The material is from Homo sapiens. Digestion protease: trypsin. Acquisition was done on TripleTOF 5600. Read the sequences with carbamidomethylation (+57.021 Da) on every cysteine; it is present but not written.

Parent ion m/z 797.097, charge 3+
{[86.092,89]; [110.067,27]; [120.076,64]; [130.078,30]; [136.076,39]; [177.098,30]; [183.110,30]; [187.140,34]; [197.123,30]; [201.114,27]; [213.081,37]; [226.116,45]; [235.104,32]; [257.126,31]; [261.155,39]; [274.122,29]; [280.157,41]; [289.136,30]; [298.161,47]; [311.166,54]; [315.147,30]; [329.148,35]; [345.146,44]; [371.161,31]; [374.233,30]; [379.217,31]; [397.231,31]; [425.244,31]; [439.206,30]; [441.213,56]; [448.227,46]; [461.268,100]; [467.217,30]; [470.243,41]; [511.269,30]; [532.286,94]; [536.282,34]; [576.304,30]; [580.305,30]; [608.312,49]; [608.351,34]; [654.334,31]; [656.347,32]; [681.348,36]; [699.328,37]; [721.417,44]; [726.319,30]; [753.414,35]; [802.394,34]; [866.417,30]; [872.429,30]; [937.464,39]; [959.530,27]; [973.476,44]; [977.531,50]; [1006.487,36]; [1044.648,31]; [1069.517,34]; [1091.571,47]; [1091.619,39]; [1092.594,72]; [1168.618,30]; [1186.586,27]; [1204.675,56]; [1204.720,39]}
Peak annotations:
461.268: y_4
1204.675: y_11
977.531: y_9
1091.571: y_10
721.417: y_6
261.155: y_2
608.351: y_5
1069.517: b_11-NH3
425.244: y_7++
374.233: y_3
1168.618: b_12-NH3
177.098: a_2
959.530: y_9-H2O
Likeliest peptide: GFNPVTVNSLGVLNGAQLFSLNK
Estimated probability: 0.90
Modified residues: none; Elemental formula: C108H173N29O32; Share of listed intensity explained: 22%; Source protein: Epidermal growth factor receptor kinase substrate 8 (EPS8, Q12929); Location: 738-760; Organism: Homo sapiens; Neutral mass: 2388.269 Da